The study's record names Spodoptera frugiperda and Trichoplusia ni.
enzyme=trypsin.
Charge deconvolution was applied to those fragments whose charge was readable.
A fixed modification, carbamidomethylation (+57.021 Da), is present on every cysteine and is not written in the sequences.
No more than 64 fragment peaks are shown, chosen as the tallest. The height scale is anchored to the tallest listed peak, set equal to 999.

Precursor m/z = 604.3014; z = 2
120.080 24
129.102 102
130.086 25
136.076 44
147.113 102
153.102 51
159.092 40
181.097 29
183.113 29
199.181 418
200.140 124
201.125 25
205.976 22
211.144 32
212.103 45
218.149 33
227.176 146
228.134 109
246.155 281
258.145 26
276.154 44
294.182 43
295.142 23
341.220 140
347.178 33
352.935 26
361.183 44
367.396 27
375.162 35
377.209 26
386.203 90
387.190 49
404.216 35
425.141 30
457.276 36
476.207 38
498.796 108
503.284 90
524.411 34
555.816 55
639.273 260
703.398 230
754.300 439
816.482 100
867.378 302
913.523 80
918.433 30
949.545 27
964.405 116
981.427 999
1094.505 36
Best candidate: LLNLDYDDAR
Confidence: high, 90%
Runners-up: ILNLDYDDAR, very low, 5%
These differ only by I and L, which have the same mass.
Molecular formula: C52H82N14O19 | Calculated mass: 1206.5881 Da | Precursor error: +0.1 ppm | Precursor neutral mass: 1206.588 Da | Order not fixed by the main ion series: A9-R10
Fragment annotation (first sequence): 136.076 is immonium Y, 199.181 is a(2), 200.140 is internal-LN-CO, 227.176 is b(2), 228.134 is internal-LN, 246.155 is y(2), 341.220 is b(3), 361.183 is y(3), 476.207 is y(4), 639.273 is y(5), 754.300 is y(6), 867.378 is y(7), 964.405 is y(8)-NH3, 981.427 is y(8), 1094.505 is y(9)